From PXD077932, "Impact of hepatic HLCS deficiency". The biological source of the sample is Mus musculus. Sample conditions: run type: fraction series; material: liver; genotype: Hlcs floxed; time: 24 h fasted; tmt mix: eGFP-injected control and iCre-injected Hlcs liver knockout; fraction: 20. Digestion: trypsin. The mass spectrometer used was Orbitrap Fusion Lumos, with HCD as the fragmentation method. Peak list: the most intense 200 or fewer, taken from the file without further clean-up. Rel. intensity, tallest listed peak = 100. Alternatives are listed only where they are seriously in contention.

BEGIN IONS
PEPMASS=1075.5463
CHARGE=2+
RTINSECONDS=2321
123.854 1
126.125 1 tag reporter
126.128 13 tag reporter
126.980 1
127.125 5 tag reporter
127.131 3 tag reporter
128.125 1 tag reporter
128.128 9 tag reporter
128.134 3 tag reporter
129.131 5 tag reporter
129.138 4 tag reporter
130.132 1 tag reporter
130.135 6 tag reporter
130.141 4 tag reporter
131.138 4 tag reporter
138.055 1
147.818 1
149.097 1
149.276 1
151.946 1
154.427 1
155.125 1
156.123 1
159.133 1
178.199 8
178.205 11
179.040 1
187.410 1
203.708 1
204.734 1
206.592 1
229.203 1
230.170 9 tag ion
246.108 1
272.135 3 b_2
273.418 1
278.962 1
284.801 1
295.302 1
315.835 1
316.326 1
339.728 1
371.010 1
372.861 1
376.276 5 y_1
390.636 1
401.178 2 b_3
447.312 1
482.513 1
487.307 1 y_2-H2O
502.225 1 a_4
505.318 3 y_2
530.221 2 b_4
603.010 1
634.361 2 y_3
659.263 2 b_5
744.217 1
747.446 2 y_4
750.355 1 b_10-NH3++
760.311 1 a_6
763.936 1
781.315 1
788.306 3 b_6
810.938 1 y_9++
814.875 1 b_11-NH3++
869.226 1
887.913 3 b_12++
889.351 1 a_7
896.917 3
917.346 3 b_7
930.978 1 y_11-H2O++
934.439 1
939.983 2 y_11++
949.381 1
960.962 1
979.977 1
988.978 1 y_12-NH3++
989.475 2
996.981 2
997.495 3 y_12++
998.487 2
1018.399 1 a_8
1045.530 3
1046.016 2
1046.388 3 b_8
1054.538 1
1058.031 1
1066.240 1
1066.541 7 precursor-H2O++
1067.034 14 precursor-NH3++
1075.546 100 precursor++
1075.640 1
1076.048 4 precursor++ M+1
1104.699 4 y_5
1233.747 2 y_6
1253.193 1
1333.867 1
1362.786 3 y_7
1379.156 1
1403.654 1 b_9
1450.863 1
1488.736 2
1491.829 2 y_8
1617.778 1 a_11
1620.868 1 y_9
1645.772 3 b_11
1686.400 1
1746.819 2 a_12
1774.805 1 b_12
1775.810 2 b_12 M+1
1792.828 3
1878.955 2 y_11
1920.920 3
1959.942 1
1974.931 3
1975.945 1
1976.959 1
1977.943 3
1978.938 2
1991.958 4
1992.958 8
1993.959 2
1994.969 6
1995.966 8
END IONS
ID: RDEEEEEEK[TMT6plex]LEEK[TMT6plex]
ID confidence: secure
Modifications: a TMT 6/10/11-plex tag on K9 and a TMT 6/10/11-plex tag on K13
Elemental formula: C84[13C]8H150N20[15N]2O36
Share of listed intensity explained: 69%
Bonds covered: 12 of 12
From protein: Calnexin (Canx, P35564)
Position in protein: 538-550
Taxon: Mus musculus
Precursor neutral mass: 2149.078 Da
Order not fixed by the main ion series: none